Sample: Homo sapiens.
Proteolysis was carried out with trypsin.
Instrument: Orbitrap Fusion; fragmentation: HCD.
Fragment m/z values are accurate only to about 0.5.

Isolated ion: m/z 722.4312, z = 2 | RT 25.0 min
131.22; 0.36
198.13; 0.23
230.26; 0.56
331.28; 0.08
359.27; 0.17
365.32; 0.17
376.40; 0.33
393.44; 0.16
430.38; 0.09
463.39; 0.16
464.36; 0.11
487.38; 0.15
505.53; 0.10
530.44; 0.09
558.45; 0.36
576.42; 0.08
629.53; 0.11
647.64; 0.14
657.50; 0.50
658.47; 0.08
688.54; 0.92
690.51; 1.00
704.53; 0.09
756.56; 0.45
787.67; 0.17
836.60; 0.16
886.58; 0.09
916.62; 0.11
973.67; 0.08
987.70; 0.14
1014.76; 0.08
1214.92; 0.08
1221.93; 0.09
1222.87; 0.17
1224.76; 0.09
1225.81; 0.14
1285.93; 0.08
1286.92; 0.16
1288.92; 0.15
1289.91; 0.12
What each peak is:
y1	376.40
y2	463.39
y4	688.54
y5	787.67
y6	886.58
y8	1014.76
b1	359.27
b2	430.38
b3	487.38
b4	558.45
b5	657.50
b6	756.56
a1	331.28
a4	530.44
a5	629.53
b5 isotope	658.47
Rank 1: [TMT6plex]-EAGAVVPQSK[TMT6plex]
Conf.: confident
Modified residues: a TMT 6/10/11-plex tag on the N-terminus and a TMT 6/10/11-plex tag on K10 | Molecular formula: C58[13C]8H112N14[15N]2O19 | Calculated mass: 1442.8499 Da | Mass error: -1.4 ppm | Explained intensity: 46% | Taxon: Homo sapiens | Order not shown by the fragments: P7-Q8